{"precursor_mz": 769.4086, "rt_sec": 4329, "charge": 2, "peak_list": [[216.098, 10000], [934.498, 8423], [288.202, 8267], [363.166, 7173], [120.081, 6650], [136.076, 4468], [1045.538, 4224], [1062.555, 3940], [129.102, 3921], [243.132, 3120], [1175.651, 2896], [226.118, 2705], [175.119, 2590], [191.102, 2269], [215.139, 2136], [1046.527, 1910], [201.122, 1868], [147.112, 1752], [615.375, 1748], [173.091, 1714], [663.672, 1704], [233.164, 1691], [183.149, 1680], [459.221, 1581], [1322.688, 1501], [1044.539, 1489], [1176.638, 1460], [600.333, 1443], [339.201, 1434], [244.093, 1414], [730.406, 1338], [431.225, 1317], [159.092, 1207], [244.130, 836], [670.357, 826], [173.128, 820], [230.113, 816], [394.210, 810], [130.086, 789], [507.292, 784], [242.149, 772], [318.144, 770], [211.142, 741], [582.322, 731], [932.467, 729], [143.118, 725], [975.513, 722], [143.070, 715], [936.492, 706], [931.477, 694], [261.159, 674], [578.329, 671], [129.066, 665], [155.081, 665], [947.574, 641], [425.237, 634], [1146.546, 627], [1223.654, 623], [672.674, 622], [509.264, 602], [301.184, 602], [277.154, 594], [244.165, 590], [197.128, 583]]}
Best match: TNFLQGFDVIDLR 90%
PTMs: none
Molecular formula: C70H108N18O21
Precursor error: +5.9 ppm
Bonds covered: 8 of 12
Protein: Ribonucleoprotein PTB-binding 2 (RAVER2, A0A2B4SUK6)
Organism: Stylophora pistillata
Neutral mass: 1536.803 Da
Fragment assignments: y1 = 175.119, y2 = 288.202, y5 = 615.375, y6 = 730.406, y8 = 934.498, y9 = 1062.555, y10 = 1175.651, y11 = 1322.688, b2 = 216.098, b3 = 363.166, y9-18 = 1044.539, y9-17 = 1045.538, b4-17 = 459.221, int(FL-28) = 233.164, int(LQ) = 242.149, int(FL) = 261.159, imm. F = 120.081

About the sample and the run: Derived from Stylophora pistillata. Sample details: material: whole body tissue; treatment: seawater pCO2 ~940 ppm; time: 62 days; medium: seawater at 28 C; method: Q Exactive HF, label-free. The sample was digested using trypsin. Method used for fragmentation: HCD.